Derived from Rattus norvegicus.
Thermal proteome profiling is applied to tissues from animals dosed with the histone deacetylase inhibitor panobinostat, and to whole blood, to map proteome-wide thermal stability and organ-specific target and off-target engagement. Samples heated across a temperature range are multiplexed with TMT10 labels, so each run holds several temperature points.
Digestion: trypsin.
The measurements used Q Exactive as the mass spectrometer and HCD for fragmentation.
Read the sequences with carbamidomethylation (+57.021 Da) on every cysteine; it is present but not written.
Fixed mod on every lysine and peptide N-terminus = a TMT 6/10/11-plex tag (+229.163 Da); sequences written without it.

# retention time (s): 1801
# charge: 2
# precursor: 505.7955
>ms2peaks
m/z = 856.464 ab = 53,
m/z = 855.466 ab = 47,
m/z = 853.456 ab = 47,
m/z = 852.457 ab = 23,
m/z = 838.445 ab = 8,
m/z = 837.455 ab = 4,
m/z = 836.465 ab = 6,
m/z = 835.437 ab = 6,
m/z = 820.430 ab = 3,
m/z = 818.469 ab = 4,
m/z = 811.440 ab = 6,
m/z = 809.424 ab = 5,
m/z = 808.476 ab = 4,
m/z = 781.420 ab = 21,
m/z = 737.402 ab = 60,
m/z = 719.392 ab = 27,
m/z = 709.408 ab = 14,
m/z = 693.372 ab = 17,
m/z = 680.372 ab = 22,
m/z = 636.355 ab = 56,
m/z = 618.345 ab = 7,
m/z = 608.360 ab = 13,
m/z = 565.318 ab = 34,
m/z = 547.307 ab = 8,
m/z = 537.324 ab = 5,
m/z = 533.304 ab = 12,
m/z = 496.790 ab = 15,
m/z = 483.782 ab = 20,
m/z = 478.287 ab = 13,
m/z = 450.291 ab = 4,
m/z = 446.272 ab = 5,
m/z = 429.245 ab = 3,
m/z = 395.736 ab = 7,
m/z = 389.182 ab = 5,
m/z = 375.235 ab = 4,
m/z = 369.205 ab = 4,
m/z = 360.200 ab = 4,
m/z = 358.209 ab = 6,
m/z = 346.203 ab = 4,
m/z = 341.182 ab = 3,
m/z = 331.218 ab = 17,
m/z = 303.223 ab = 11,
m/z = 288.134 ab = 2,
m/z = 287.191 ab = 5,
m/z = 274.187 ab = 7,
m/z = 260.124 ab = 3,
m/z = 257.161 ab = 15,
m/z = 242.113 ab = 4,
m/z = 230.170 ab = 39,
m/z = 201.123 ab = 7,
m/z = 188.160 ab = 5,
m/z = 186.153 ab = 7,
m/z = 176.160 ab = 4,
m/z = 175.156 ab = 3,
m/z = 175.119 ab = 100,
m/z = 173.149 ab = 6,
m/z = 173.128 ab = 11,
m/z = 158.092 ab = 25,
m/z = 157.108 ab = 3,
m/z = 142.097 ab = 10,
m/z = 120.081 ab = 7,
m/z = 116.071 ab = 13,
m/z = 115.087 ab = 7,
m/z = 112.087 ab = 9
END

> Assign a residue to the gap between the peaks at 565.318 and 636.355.
A difference of 71.037 is observed; it matches alanine (A), residue mass 71.037.

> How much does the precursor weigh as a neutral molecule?
That works out to 1009.576 Da: (m/z − 1.00728) × 2.

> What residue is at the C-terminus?
The residue is arginine (R).

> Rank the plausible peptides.
TFSATVR (confidence 99%)

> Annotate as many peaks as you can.
112.087 is imm(R-17), 120.081 is imm(F), 157.108 is y1-18, 158.092 is y1-17, 173.128 is int. TV-28, 175.119 is y1, 201.123 is int. TV, 230.170 is intact tag, 242.113 is int. SAT-18, 257.161 is y2-17, 260.124 is int. SAT, 274.187 is y2, 303.223 is a1, 331.218 is b1, 358.209 is y3-17, 375.235 is y3, 429.245 is y4-17, 446.272 is y4, 450.291 is a2, 478.287 is b2, 496.790 is p-18^2, 533.304 is y5, 537.324 is a3, 547.307 is b3-18, 565.318 is b3, 608.360 is a4, 618.345 is b4-18, 636.355 is b4, 680.372 is y6, 709.408 is a5, 719.392 is b5-18, 737.402 is b5, 808.476 is a6, 836.465 is b6

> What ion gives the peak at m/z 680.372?
The peak at m/z 680.372 is the ion y6, which here means the last 6 residues (FSATVR), charge 1+.

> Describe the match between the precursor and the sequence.
Calculated m/z 505.7952 implies an error of +0.5 ppm.

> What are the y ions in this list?
y1, y2, y3, y4, y5 and y6.

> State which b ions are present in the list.
b1, b2, b3, b4, b5 and b6.